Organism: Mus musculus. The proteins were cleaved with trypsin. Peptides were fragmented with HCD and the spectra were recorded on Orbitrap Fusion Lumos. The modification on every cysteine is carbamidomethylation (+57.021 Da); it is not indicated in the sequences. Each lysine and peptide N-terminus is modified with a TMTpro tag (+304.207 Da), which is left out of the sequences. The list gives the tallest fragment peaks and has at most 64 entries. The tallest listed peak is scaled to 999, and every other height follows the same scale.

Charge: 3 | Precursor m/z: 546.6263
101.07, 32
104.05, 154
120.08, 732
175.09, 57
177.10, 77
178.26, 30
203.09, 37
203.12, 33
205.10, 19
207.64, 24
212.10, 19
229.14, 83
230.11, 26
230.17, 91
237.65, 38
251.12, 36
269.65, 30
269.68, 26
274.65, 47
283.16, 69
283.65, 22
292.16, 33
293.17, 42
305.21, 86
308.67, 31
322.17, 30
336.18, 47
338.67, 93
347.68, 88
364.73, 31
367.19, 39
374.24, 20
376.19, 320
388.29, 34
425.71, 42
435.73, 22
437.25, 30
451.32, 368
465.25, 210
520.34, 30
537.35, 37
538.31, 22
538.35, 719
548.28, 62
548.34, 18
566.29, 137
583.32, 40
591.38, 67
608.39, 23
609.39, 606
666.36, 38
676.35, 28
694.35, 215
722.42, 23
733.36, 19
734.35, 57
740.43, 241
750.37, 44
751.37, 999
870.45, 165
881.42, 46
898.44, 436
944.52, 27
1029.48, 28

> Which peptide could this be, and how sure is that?
CTQGFMASK - high, 99%

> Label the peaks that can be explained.
ion	m/z
b4	751.37
F immonium	120.08
y2	538.35
y3	609.39
b5	898.44
y1	451.32
y4	740.43
b3	694.35
b1	465.25
a5	870.45
M immonium	104.05
b2	566.29
cleaved tag	305.21
internal-GF-CO	177.10
y3-H2O	591.38
b2-H2O	548.28
b4-NH3	734.35
internal-MA-CO	175.09
b5-NH3	881.42
a3	666.36
internal-MA	203.09
Q immonium	101.07
a1	437.25
y2-H2O	520.34
b3-H2O	676.35
b6	1029.48
y6	944.52
y2++	269.68
internal-TQ	230.11
y4-H2O	722.42
b4-H2O	733.36
internal-TQ-H2O	212.10
internal-GF	205.10